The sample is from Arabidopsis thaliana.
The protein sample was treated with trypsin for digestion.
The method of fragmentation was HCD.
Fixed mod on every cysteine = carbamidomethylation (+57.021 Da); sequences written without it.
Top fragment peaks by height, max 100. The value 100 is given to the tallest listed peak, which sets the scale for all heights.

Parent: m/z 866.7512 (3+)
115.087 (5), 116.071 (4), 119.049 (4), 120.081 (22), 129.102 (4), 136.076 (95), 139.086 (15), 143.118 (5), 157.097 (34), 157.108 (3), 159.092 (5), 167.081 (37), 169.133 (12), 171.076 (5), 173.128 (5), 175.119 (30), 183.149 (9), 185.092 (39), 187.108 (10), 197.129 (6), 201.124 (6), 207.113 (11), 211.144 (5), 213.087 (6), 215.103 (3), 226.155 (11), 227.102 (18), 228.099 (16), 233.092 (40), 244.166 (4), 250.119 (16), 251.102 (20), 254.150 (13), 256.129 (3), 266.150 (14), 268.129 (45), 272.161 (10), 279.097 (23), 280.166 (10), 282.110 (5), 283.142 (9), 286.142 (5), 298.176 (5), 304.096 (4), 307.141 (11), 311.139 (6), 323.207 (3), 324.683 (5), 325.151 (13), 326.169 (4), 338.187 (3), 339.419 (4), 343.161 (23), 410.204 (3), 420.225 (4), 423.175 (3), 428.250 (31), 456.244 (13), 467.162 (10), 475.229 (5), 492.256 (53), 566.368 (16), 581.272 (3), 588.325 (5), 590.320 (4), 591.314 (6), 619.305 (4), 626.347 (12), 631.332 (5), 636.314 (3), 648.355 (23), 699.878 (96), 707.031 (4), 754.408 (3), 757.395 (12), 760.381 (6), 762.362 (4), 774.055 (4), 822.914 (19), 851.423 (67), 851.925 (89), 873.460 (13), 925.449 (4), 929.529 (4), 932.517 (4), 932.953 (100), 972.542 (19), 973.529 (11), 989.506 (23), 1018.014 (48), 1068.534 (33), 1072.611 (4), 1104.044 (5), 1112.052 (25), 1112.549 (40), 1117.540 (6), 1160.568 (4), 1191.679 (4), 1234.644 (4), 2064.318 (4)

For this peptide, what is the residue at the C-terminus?
It is arginine (R).

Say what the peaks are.
175.119 y1 +R, 338.187 y2 +Y, 492.256 y4 +PG, 648.355 y5 +R, 324.683 y5^2+, 626.347 y10^2+, 699.878 y11^2+ +F, 757.395 y12^2+ +D, 822.914 y13^2+ +M, 851.423 y14^2+ +G, 932.953 y15^2+ +Y, 989.506 y16^2+ +I, 1018.014 y17^2+ +G, 1068.534 y18^2+ +T, 1112.052 y19^2+ +S, 1160.568 y20^2+ +P, 774.055 y20^3+, 279.097 b2 +YD, 157.108 y1-18, 475.229 y4-17, 631.332 y5-17, 760.381 y6-17, 873.460 y7-17, 1234.644 y10-17, 251.102 a2, 157.097 int. PS-28, 167.081 int. PS-18, 185.092 int. PS, 213.087 int. DP, 254.150 int. TGI-18, 268.129 int. PST-18, 272.161 int. TGI, 283.142 int. FY-28, 286.142 int. PST, 304.096 int. GMD, 311.139 int. FY, 343.161 int. PSTG, 456.244 int. PSTGI, 467.162 int. YGMD, 619.305 int. PSTGIY, 120.081 imm. F, 136.076 imm. Y, 851.925 y14^2+ isotope, 1112.549 y19^2+ isotope

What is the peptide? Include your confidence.
YDPSTGIYGMDFYVVLERPGYR
Match confidence: 0.99